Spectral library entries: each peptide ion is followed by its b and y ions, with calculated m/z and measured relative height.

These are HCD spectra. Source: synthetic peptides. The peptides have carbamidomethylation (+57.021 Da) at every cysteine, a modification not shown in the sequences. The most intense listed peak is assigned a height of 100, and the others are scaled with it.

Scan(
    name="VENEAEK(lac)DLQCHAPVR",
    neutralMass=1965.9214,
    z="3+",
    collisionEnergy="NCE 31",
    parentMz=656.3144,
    ms2={175.1190: (64, "y1"), 186.1237: (2, "y3(2+)"), 229.1183: (100, "b2"), 343.1612: (24, "b3"), 371.2401: (74, "y3"), 442.2773: (28, "y4"), 472.2038: (19, "b4"), 579.3362: (30, "y5"), 672.2835: (8, "b6"), 712.8512: (4, "y11(2+)"), 748.3698: (3, "y12(2+)"), 869.9125: (6, "y14(2+)"), 872.3996: (1, "b7"), 934.4338: (4, "y15(2+)"), 1228.5692: (1, "b10")}
)

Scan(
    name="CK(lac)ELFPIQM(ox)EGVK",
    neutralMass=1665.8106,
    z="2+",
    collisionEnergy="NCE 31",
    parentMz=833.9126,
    ms2={147.1128: (24, "y1"), 246.1812: (16, "y2"), 303.2027: (10, "y3"), 354.1733: (1, "y6(2+)"), 361.1540: (1, "b2"), 432.2453: (7, "y4"), 579.2807: (9, "y5"), 603.2807: (1, "b4"), 682.8149: (1, "b10(2+)"), 707.3392: (16, "y6"), 760.8598: (5, "b12(2+)"), 820.4233: (2, "y7"), 847.4019: (3, "b6"), 917.4761: (100, "y8"), 960.4859: (2, "b7"), 1064.5444: (39, "y9"), 1088.5444: (6, "b8"), 1177.6285: (21, "y10"), 1235.5798: (1, "b9"), 1306.6711: (14, "y11")}
)

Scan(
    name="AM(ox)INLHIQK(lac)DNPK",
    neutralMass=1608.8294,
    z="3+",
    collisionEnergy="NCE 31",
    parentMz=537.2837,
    ms2={147.1128: (66, "y1"), 219.0798: (54, "b2"), 237.1214: (64, "y4(2+)"), 244.1656: (50, "y2"), 358.2085: (29, "y3"), 405.2206: (7, "b7(2+)"), 457.7507: (25, "y7(2+)"), 469.2498: (2, "b8(2+)"), 473.2354: (14, "y4"), 526.2802: (39, "y8(2+)"), 582.8222: (6, "y9(2+)"), 639.8437: (66, "y10(2+)"), 673.3515: (31, "y5"), 696.3857: (100, "y11(2+)"), 732.3692: (16, "b12(2+)"), 769.9034: (7, "y12(2+)"), 801.4101: (30, "y6"), 914.4942: (20, "y7"), 1051.5531: (12, "y8"), 1366.6783: (5, "b11")}
)

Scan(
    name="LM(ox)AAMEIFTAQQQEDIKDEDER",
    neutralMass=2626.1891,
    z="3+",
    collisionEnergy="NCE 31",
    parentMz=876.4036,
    ms2={175.1190: (100, "y1"), 261.1267: (70, "b2"), 304.1616: (62, "y2"), 332.1327: (6, "y5(2+)"), 332.1638: (49, "b3"), 403.2010: (10, "b4"), 419.1885: (5, "y3"), 452.7222: (5, "y7(2+)"), 534.2415: (5, "b5"), 548.2311: (10, "y4"), 663.2580: (9, "y5"), 702.8155: (5, "y11(2+)"), 776.3681: (3, "b7"), 791.3530: (20, "y6"), 802.3633: (7, "y13(2+)"), 852.8872: (19, "y14(2+)"), 904.4371: (28, "y7"), 926.4214: (30, "y15(2+)"), 982.9634: (2, "y16(2+)"), 982.9764: (2, "b17(2+)"), 1019.4640: (6, "y8"), 1024.4843: (2, "b9"), 1047.4847: (21, "y17(2+)"), 1113.0050: (22, "y18(2+)"), 1148.5066: (13, "y9"), 1148.5236: (13, "y19(2+)"), 1184.0421: (5, "y20(2+)"), 1227.0460: (2, "b21(2+)"), 1276.5652: (3, "y10"), 1404.6238: (12, "y11"), 1532.6824: (3, "y12"), 1603.7195: (8, "y13"), 1704.7671: (8, "y14")}
)

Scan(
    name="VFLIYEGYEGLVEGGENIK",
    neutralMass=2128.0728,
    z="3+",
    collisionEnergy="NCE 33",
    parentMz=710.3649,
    ms2={147.1128: (19, "y1"), 247.1441: (64, "b2"), 260.1969: (11, "y2"), 360.2282: (47, "b3"), 374.2398: (23, "y3"), 473.3122: (11, "b4"), 503.2824: (5, "y4"), 560.3038: (19, "y5"), 617.3253: (100, "y6"), 636.3755: (4, "b5"), 746.3679: (99, "y7"), 747.3596: (28, "y14(2+)"), 765.4182: (7, "b6"), 822.4396: (13, "b7"), 845.4363: (60, "y8"), 985.5029: (8, "b8"), 1015.5419: (25, "y10"), 1144.5845: (9, "y11"), 1171.5670: (17, "b10"), 1364.6692: (5, "y13")}
)

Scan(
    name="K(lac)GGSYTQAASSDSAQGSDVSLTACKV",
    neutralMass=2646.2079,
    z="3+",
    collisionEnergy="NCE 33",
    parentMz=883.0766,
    ms2={246.1812: (6, "y2"), 258.1448: (3, "b2"), 315.1663: (6, "b3"), 402.1983: (100, "b4"), 433.2061: (4, "b8(2+)"), 565.2617: (2, "b5"), 794.3679: (3, "b7"), 865.4050: (4, "b8"), 936.4421: (3, "b9"), 1136.5616: (2, "y11"), 1383.6023: (1, "b14")}
)

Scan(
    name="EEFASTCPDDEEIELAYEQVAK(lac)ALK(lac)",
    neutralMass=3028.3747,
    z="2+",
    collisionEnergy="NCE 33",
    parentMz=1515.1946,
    ms2={259.0925: (94, "b2"), 406.1609: (100, "b3"), 477.1980: (46, "b4"), 1030.5779: (39, "y8"), 1193.6412: (85, "y9"), 1264.6783: (41, "y10")}
)

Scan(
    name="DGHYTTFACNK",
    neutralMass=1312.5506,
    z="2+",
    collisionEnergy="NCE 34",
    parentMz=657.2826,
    ms2={147.1128: (19, "y1"), 261.1557: (24, "y2"), 310.1146: (100, "b3"), 421.1864: (26, "y3"), 473.1779: (22, "b4"), 492.2235: (25, "y4"), 571.2584: (17, "y9(2+)"), 574.2256: (11, "b5"), 599.7691: (4, "y10(2+)"), 639.2919: (12, "y5"), 675.2733: (9, "b6"), 740.3396: (23, "y6"), 822.3417: (8, "b7"), 841.3873: (48, "y7"), 893.3788: (15, "b8"), 1004.4506: (52, "y8"), 1053.4094: (4, "b9")}
)

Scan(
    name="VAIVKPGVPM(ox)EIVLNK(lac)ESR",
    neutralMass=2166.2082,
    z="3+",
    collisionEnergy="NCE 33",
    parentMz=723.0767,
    ms2={171.1128: (25, "b2"), 175.1190: (27, "y1"), 262.1510: (8, "y2"), 284.1969: (31, "b3"), 353.1799: (3, "y5(2+)"), 383.2653: (8, "b4"), 391.1936: (13, "y3"), 409.7220: (3, "y6(2+)"), 431.2815: (3, "b9(2+)"), 459.2562: (2, "y7(2+)"), 569.3204: (4, "b11(2+)"), 591.3097: (12, "y4"), 665.4344: (4, "b7"), 702.3636: (26, "y11(2+)"), 705.3526: (75, "y5"), 764.5029: (37, "b8"), 818.4366: (79, "y6"), 828.9349: (14, "y14(2+)"), 892.9824: (10, "y15(2+)"), 917.5051: (100, "y7"), 942.5166: (3, "y16(2+)"), 999.0587: (4, "y17(2+)"), 1008.5911: (3, "b10"), 1030.5891: (20, "y8"), 1137.6337: (17, "b11"), 1159.6317: (33, "y9"), 1250.7177: (4, "b12"), 1306.6671: (3, "y10"), 1403.7198: (11, "y11"), 1656.8625: (4, "y14")}
)

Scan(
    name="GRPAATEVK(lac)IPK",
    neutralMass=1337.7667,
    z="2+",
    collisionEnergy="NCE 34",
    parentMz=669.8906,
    ms2={147.1128: (13, "y1"), 214.1299: (9, "b2"), 244.1656: (100, "y2"), 342.1772: (2, "b7(2+)"), 357.2496: (6, "y3"), 382.2197: (1, "b4"), 391.7114: (2, "b8(2+)"), 453.2568: (2, "b5"), 491.7694: (19, "b9(2+)"), 548.3115: (1, "b10(2+)"), 554.3045: (1, "b6"), 557.3657: (2, "y4"), 563.3293: (3, "y10(2+)"), 656.4341: (1, "y5"), 683.3471: (14, "b7"), 782.4155: (23, "b8"), 785.4767: (1, "y6"), 957.5615: (1, "y8"), 982.5316: (57, "b9"), 1095.6157: (73, "b10"), 1125.6514: (7, "y10")}
)

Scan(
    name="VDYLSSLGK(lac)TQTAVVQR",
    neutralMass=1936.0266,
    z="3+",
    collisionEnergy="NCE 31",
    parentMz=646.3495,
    ms2={175.1190: (71, "y1"), 215.1026: (90, "b2"), 251.1608: (12, "y4(2+)"), 303.1775: (46, "y2"), 378.1660: (88, "b3"), 401.2325: (12, "y7(2+)"), 402.2459: (80, "y3"), 451.7563: (3, "y8(2+)"), 491.2500: (19, "b4"), 501.3144: (63, "y4"), 518.2715: (7, "b9(2+)"), 551.8144: (2, "y9(2+)"), 568.7953: (2, "b10(2+)"), 572.3515: (74, "y5"), 578.2820: (5, "b5"), 580.3251: (17, "y10(2+)"), 636.8671: (5, "y11(2+)"), 673.3992: (100, "y6"), 778.3981: (8, "b7"), 801.4577: (64, "y7"), 835.4196: (2, "b8"), 902.5054: (88, "y8"), 1035.5356: (6, "b9"), 1102.6215: (9, "y9"), 1159.6429: (23, "y10"), 1272.7271: (2, "y11")}
)